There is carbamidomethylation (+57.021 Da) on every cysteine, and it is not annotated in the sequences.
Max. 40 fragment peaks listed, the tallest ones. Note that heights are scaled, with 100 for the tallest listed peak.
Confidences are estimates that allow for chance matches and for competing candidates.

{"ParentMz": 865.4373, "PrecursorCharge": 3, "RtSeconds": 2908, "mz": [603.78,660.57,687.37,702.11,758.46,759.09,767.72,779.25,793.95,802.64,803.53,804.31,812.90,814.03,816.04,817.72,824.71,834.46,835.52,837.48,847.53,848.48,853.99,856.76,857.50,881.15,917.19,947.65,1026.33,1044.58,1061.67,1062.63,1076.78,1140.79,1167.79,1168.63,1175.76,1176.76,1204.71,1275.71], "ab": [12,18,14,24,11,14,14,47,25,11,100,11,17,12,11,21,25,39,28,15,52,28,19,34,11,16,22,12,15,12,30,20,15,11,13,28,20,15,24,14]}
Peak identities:
687.37,y6
834.46,y7 +F
947.65,y8 +L
1061.67,y9 +N
1275.71,y11 +TL
779.25,y21^3
812.90,y22^3 +T
603.78,b12^2
660.57,b13^2 +I
767.72,b15^2 +TL
824.71,b16^2 +N
881.15,b17^2 +L
1076.78,b20^2 +FED
1140.79,b21^2 +Q
1044.58,y9-17
758.46,b15-18^2
1062.63,y9+i
First choice: ASTATLHTNHGDITLNLFEDQAPK 90%
Mods: none | Formula: C112H176N32O39 | Theoretical neutral mass: 2593.2772 Da | Mass error: +4.9 ppm | Explained intensity: 37% | Backbone bonds with an ion: 10 of 23 | Observed mass: 2593.290 Da | Residues the ladder does not order: A1-S2, A4-D12, T14-L15, E19-D20, A22-K24

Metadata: The sample derives from Cutibacterium granulosum DSM 20700. The enzyme used for digestion was trypsin. Peptides were fragmented with CID and the spectra were recorded on Orbitrap Fusion Lumos. Fragment masses are of low resolution, good to about 0.5 m/z.